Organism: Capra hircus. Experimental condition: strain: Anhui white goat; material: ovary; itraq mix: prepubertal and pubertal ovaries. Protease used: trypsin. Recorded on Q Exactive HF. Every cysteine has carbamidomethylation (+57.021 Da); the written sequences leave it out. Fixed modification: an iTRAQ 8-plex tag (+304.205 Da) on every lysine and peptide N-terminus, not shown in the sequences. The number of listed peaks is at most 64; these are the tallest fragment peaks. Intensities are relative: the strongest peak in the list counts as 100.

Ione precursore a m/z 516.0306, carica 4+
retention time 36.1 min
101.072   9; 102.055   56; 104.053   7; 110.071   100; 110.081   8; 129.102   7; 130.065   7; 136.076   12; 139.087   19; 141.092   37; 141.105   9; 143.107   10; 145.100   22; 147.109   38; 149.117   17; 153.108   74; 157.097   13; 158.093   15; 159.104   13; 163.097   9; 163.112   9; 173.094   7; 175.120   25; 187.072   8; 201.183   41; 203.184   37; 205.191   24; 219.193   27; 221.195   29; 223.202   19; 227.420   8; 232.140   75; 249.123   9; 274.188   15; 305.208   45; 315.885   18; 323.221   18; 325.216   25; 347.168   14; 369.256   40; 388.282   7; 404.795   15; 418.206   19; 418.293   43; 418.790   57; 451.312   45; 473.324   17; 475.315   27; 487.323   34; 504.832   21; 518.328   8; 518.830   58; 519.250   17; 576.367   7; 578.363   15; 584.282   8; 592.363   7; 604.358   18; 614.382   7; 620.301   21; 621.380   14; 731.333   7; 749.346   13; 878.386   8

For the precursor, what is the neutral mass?
From (m/z − 1.00728) × 4 we get 2060.093 Da.

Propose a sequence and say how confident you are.
LGEKFEETTADGR
Est. probability: 99%
Runners-up: none

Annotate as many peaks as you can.
175.120 = y1 | 232.140 = y2 | 347.168 = y3 | 418.206 = y4 | 519.250 = y5 | 620.301 = y6 | 749.346 = y7 | 878.386 = y8 | 418.293 = b1 | 475.315 = b2 | 604.358 = b3 | 518.830 = b4++ | 592.363 = b5++ | 158.093 = y1-NH3 | 731.333 = y7-H2O | 576.367 = a3 | 102.055 = Imm-E

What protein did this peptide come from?
Cytosolic fatty-acid binding proteins domain-containing protein (A0A8C2Y327), residues 69 to 81 (not unique: other genes encoding it, 6).

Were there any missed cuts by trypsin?
1 missed, following K4.

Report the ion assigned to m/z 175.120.
m/z 175.120 is y1: the last residue (R), charge 1+.

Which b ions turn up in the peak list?
b1, b2, b3, b4 and b5.